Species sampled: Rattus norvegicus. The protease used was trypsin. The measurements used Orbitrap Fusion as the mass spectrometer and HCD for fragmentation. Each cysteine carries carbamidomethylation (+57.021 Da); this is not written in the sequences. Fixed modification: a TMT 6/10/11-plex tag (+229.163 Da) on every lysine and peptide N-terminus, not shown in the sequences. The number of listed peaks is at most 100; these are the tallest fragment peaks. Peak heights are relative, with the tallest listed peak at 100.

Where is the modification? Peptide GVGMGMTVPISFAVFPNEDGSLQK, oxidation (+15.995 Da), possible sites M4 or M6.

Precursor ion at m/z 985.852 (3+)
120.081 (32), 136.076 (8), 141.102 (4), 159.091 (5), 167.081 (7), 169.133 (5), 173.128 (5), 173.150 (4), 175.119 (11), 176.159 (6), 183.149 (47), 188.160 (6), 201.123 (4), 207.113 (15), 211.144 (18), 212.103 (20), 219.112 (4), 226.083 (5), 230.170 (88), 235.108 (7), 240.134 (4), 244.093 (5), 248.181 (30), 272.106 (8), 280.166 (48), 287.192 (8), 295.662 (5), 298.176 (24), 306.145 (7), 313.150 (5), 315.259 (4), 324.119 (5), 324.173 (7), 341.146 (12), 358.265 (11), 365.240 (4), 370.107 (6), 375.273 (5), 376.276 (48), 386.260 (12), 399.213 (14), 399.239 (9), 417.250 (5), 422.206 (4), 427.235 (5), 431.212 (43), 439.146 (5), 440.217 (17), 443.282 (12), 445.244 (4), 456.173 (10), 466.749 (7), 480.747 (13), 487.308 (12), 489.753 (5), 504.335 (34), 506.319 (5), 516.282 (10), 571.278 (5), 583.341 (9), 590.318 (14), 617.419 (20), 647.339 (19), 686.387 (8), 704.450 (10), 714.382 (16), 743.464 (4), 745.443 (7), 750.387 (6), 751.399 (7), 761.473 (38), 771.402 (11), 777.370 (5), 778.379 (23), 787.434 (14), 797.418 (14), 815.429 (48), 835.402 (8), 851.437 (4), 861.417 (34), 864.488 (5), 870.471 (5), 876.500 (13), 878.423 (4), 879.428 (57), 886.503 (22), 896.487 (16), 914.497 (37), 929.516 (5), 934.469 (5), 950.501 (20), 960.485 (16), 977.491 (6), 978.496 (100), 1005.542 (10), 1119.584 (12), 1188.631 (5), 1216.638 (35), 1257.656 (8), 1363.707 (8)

It sits on M4: GVGM[Oxidation]GMTVPISFAVFPNEDGSLQK. Compatible with b4 at 590.318 and b5 at 647.339: M4. Not compatible: M6.

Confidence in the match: 99%
Peak identities:
immonium F 120.08
internal TV-CO 173.13
internal PI-CO 183.15
internal TV 201.12
internal SF-CO 207.11
internal PI 211.14
internal PN 212.10
internal FA 219.11
internal NE-H2O 226.08
intact tag 230.17
internal SF 235.11
internal NE 244.09
internal TVP-H2O 280.17
b1 287.19
internal TVP 298.18
internal SFA 306.15
internal PNE 341.15
a2 358.27
y1 376.28
b2 386.26
b3 443.28
internal PISF 445.24
internal PNED 456.17
y2-NH3 487.31
y2 504.34
internal PISFA 516.28
b5-CH4SO 583.34
b4 590.32
y3 617.42
b5 647.34
y4 704.45
b6-CH4SO 714.38
y5-H2O 743.46
a6 750.39
y5 761.47
b6 778.38
b7-CH4SO 815.43
a7 851.44
b7-H2O 861.42
y6 876.50
b7 879.43
b8-CH4SO 914.50
a8 950.50
b8-H2O 960.49
b8 978.50
y7 1005.54
y8 1119.58
b10 1188.63
y9 1216.64
b11-H2O 1257.66
y10 1363.71